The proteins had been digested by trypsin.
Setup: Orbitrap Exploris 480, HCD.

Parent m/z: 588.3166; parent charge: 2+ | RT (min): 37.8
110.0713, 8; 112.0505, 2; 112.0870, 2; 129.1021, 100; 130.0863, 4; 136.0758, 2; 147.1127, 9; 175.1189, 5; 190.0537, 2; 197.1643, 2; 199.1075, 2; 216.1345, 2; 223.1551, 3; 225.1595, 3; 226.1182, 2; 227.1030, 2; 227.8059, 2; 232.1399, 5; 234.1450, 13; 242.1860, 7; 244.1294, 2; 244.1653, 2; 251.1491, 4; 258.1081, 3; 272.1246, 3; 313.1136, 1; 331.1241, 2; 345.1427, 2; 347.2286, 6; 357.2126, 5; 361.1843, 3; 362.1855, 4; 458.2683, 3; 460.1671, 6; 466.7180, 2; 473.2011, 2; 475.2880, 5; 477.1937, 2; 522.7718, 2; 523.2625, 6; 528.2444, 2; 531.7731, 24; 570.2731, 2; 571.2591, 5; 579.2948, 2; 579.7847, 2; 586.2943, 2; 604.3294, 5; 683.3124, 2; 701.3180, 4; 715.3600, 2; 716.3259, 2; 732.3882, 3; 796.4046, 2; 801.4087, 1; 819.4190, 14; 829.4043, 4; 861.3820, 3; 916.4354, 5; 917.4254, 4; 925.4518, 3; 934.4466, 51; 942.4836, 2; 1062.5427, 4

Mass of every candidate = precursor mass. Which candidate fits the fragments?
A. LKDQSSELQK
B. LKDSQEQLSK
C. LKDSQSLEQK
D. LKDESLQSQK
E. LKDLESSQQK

Candidate B. b and y ions that find a matching peak: 8 for A, 14 for B, 9 for C, 7 for D and 7 for E.

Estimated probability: 99%
Explained peaks: 129.1021 y1-H2O; 934.4466 y8; 531.7731 y9^2; 819.4190 y7; 234.1450 y2; 147.1127 y1; 242.1860 b2; 460.1671 internal-DSQE; 347.2286 y3; 523.2625 y9-NH3^2; 604.3294 y5; 475.2880 y4; 916.4354 y8-H2O; 357.2126 b3; 1062.5427 y9; 829.4043 b7; 130.0863 y1-NH3; 917.4254 y8-NH3; 258.1081 internal-QE; 732.3882 y6; 225.1595 b2-NH3; 522.7718 y9-H2O^2; 473.2011 internal-SQEQ; 216.1345 y2-H2O; 715.3600 y6-NH3; 345.1427 internal-SQE; 244.1294 internal-KD; 331.1241 internal-DSQ; 942.4836 b8; 313.1136 internal-DSQ-H2O; 801.4087 y7-H2O